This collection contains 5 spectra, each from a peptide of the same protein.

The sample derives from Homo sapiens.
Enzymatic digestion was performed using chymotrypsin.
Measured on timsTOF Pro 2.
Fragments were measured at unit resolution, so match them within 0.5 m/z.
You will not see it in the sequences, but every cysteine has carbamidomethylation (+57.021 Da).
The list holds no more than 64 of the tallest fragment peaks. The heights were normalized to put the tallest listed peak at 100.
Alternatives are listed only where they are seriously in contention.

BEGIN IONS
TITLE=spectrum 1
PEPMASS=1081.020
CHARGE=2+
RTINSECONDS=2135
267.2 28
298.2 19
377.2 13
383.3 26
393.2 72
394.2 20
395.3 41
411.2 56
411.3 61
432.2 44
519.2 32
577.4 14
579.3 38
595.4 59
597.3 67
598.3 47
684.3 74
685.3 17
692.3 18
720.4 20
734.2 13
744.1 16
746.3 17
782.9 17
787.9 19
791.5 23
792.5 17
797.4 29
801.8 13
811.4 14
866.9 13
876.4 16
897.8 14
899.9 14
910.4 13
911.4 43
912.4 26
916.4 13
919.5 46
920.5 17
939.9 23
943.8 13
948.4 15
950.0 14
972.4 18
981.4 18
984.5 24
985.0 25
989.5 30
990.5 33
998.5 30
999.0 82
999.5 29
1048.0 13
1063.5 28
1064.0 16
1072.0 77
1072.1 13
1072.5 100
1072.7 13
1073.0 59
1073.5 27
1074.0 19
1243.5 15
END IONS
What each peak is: 267.2 (y2), 411.2 (y4), 597.3 (y6), 684.3 (y7), 797.4 (y8), 911.4 (y9), 298.2 (b3), 595.4 (b6), 692.3 (b7), 791.5 (b8), 919.5 (b9), 579.3 (y6-H2O), 577.4 (b6-H2O), 383.3 (a4), 393.2 (b4-H2O or y4-H2O), 1072.5 (precursor-H2O++), 685.3 (y7 M+1), 912.4 (y9 M+1), 920.5 (b9 M+1)
Putative peptide: TVPLPSPVQDSENLSGESGTF
Match probability: 99%

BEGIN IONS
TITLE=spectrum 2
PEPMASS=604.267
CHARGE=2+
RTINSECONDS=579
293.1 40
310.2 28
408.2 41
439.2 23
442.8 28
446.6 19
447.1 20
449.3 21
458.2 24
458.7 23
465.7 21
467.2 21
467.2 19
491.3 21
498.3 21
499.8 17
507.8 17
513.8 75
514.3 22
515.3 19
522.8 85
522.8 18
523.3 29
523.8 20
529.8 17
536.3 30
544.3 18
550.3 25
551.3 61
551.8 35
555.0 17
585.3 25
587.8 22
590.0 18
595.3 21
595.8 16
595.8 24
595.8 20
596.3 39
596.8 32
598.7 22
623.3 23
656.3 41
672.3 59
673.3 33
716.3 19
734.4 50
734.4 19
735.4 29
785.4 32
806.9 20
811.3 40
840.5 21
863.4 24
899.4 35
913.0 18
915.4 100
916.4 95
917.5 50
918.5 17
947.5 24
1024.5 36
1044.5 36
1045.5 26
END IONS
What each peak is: 310.2 (y2), 585.3 (y5), 672.3 (y6), 915.4 (y8), 458.2 (y8++), 1044.5 (y9), 522.8 (y9++), 293.1 (b2), 408.2 (b3), 536.3 (b4), 623.3 (b5), 811.3 (b7), 513.8 (b9++ or y9-H2O++), 673.3 (y6 M+1), 1045.5 (y9 M+1)
Putative peptide: YEDKSGMSKY
Match probability: 99%

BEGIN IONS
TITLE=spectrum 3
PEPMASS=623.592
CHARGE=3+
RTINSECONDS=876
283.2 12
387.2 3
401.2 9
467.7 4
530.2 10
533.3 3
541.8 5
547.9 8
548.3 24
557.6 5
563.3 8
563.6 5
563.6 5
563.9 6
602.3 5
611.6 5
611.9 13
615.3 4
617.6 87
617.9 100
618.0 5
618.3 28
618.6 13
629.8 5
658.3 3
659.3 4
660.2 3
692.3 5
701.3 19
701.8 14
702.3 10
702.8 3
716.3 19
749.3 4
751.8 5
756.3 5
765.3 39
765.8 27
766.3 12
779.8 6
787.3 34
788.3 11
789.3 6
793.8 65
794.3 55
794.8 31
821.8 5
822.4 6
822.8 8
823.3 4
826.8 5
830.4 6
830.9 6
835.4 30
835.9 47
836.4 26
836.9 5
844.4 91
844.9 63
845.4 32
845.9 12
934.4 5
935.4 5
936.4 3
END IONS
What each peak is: 283.2 (y2), 749.3 (y7), 541.8 (y10++), 401.2 (b3), 530.2 (b4), 659.3 (b5), 716.3 (b6), 787.3 (b7), 934.4 (b8), 701.3 (b13++), 765.3 (b14++), 793.8 (b15++), 844.4 (b16++), 835.4 (b16-H2O++), 617.9 (precursor-H2O+++), 788.3 (b7 M+1)
Putative peptide: REDEEGAFGEHGSQGTY
Match probability: 99%

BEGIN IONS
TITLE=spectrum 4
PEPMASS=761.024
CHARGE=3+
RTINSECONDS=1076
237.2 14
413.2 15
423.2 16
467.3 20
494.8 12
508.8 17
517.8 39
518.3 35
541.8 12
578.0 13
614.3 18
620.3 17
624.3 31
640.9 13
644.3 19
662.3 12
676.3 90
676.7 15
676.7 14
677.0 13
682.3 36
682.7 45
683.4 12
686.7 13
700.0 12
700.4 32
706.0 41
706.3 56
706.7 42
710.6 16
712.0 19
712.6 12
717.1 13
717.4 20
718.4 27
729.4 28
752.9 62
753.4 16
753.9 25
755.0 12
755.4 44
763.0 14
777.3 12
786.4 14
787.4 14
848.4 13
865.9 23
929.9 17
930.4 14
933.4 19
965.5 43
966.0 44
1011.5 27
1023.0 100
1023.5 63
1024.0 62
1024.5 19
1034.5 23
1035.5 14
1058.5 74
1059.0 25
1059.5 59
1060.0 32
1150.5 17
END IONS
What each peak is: 237.2 (y2), 423.2 (y4), 777.3 (y7), 848.4 (y8), 1150.5 (y11), 624.3 (y12++), 786.4 (b7), 933.4 (b8), 467.3 (b8++), 1034.5 (b9), 517.8 (b9++), 717.4 (b13++), 752.9 (b14++), 929.9 (b17++), 966.0 (b18++), 1023.0 (b19++), 682.7 (b19+++), 1058.5 (b20++), 706.3 (b20+++), 662.3 (y6-H2O), 644.3 (b12-H2O++ or b18+++), 755.4 (precursor-H2O+++), 1035.5 (b9 M+1)
Putative peptide: KLEATQDM[+15.9949]TPSSKAPQEADAF
Match probability: 99%

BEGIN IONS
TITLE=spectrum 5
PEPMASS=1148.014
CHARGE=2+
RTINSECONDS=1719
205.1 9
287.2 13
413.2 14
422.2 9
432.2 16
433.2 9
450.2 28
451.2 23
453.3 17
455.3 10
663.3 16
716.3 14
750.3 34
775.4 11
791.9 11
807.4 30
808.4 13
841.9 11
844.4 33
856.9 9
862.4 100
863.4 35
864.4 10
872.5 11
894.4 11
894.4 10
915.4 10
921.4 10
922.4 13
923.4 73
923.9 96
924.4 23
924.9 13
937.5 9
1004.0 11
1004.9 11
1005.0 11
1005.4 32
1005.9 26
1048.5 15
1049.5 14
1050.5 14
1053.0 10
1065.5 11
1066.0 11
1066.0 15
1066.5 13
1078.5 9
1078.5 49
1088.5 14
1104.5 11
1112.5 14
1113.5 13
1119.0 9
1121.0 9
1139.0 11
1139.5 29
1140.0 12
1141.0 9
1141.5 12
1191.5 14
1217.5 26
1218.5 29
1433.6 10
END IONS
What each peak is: 453.3 (y3), 807.4 (y6), 894.4 (y7), 1078.5 (y9), 1433.6 (y12), 923.9 (y16++), 1005.4 (y17++), 1048.5 (y18++), 1112.5 (y19++), 287.2 (b3), 450.2 (b4), 862.4 (b8), 1088.5 (b10), 1217.5 (b11), 432.2 (b4-H2O), 844.4 (b8-H2O), 422.2 (a4), 1139.0 (precursor-H2O++), 808.4 (y6 M+1), 863.4 (b8 M+1)
Putative peptide: AQSYPSDLPEEPSSPQERMF
Match probability: 99%

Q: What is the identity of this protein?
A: Microtubule-associated protein 2 (MAP2, P11137).